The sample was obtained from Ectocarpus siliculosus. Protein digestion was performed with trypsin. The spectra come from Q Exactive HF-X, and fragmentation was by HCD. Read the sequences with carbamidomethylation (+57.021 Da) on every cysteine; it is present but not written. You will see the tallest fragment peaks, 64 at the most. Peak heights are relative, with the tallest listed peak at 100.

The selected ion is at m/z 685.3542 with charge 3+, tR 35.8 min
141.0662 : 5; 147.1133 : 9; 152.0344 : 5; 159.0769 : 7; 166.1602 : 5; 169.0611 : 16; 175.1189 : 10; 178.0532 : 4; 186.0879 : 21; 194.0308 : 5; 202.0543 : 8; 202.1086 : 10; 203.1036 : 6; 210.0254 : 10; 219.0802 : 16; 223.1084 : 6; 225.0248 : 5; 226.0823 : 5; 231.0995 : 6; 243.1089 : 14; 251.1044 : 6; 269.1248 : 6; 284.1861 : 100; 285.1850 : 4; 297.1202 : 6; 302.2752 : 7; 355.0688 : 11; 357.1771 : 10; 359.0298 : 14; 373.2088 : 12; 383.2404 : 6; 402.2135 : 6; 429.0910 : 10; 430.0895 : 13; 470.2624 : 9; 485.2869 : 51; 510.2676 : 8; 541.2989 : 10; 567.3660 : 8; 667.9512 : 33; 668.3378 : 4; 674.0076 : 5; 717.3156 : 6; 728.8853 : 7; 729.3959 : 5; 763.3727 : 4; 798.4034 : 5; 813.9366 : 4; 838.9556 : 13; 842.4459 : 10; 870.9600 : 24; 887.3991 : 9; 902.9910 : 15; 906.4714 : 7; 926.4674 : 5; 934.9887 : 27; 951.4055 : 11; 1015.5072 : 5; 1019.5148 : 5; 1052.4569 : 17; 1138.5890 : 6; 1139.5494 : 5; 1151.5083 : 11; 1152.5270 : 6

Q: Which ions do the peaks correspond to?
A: y19²⁺ at 934.9887; y17²⁺ at 870.9600; b2 at 186.0879; b2-NH3 at 169.0611; y19-CH4SO²⁺ at 902.9910; b3 at 243.1089; y17-CH4SO²⁺ at 838.9556; y16²⁺ at 842.4459; y1 at 147.1133; y7 at 887.3991; y18²⁺ at 906.4714; y13²⁺ at 728.8853; b4-NH3 at 297.1202; y3 at 383.2404; b12 at 926.4674; b3-NH3 at 226.0823; y8 at 1015.5072; y15²⁺ at 813.9366

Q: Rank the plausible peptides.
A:
1. GQGAGGGLSGLALKNM[+15.9949]QDHVK (0.99)

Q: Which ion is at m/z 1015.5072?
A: m/z 1015.5072 = y8; the last 8 residues (KNMQDHVK), charge 1+.

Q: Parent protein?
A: Eukaryotic translation initiation factor 3 30 kDa subunit (Esi_0403_0019, D7G0I5), residues 106 to 126.

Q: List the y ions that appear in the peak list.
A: y1, y3, y7, y8, y13, y15, y16, y17, y18 and y19.

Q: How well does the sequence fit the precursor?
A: The error is +1.6 ppm, given a calculated m/z of 685.3531.